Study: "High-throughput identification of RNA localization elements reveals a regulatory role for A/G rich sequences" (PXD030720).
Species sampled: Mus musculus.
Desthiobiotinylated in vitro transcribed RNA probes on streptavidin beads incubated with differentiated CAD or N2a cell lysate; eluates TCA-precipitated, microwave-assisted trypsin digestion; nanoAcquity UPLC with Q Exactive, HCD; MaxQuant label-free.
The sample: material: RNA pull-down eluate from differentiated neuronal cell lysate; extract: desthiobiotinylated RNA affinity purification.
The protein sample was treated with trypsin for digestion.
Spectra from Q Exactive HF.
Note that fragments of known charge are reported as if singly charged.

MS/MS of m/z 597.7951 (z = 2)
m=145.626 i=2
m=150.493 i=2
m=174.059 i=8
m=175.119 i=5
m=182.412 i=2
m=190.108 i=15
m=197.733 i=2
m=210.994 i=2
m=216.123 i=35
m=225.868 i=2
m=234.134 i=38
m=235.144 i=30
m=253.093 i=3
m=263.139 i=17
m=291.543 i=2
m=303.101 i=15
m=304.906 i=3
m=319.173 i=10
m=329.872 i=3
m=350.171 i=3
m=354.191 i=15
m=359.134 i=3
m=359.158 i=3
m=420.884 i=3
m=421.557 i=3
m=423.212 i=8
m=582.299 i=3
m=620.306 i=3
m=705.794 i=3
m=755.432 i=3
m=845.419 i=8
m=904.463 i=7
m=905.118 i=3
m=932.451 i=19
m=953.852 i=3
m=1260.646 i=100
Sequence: YVSPQDVQMK
Match probability: 90%
Competing matches: none
PTMs: none | Theoretical neutral mass: 1193.5751 Da | Error: +0.5 ppm | Explained intensity: 23% | Backbone bonds with an ion: 3 of 9 | Species: Mus musculus | Measured neutral mass: 1193.576 Da | Residues the ladder does not order: Y1-V2, P4-Q5, D6-K10
Peak annotations: {"a2": 235.144, "y8": 932.451, "b2": 263.139, "y7^2+": 423.212, "y7": 845.419, "y5": 620.306, "b3": 350.171}